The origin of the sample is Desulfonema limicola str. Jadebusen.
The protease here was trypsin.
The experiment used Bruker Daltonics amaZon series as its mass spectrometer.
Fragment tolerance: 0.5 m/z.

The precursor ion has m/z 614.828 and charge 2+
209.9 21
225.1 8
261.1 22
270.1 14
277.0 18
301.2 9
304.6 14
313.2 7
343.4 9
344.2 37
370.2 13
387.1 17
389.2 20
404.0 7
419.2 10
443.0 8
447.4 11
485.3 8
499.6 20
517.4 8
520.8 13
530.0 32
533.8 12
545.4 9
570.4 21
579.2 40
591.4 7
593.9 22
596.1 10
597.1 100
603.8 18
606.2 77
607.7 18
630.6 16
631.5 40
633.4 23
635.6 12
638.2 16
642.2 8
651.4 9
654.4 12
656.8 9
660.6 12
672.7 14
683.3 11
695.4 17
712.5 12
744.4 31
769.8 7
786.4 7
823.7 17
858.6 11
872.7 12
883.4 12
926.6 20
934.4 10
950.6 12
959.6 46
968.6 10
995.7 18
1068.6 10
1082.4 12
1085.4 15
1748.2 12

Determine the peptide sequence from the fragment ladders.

A precursor at m/z 614.828 with charge 2+ means a neutral mass of 1227.641 Da.

y series read C-terminus first; origin at water plus a proton (19.018):
y(n) 261.1: +242.1 = perhaps E + L/I, or K/Q + N (order unknown)
y(n) 389.2: +128.1 = K/Q
y(n) 517.4: +128.2 = K/Q
y(n) 631.5: +114.1 = N
y(n) 744.4: +112.9 = L/I
y(n) 872.7: +128.3 = K/Q
y(n) 959.6: +86.9 = S
Spacing between the final y ion and MH+: 269.0 = perhaps L/I + R (order unknown)

For the b series, read from the N-terminus and start from a proton (1.007):
b(n) 270.1: +269.1 = perhaps L/I + R (order unknown)
b(n) 485.3: +215.2 = perhaps K/Q + S, or N + T (order unknown)
b(n) 712.5: +227.2 = perhaps A + R, or K/Q + V, or L/I + N (order unknown)
b(n) 968.6: +256.1 = a mass that would fit K/Q + K/Q
b(n) 1082.4: +113.8 = a mass that would fit N, or G + G
Last b ion to MH+ minus water: 128.2 = K/Q

Together the steps give [269.1 Da]S(K/Q)LN(K/Q)(K/Q)[113.8 Da](K/Q), with each open stretch written as its mass. Any L could be I.

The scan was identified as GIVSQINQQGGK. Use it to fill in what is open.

Gap 269.1 -> GIV (269.174)
Gap 113.8 -> GG (114.043)
Peptide mass: 1227.657 Da (calculated).

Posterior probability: 0.99
Matched peaks:
y3	261.1
y4	389.2
y5	517.4
y6	631.5
y7	744.4
y8	872.7
y9	959.6
y10++	530.0
b3	270.1
b5	485.3
b7	712.5
b9	968.6
b11	1082.4
b7-NH3	695.4
b9-H2O	950.6
a6	570.4
p-H2O++	606.2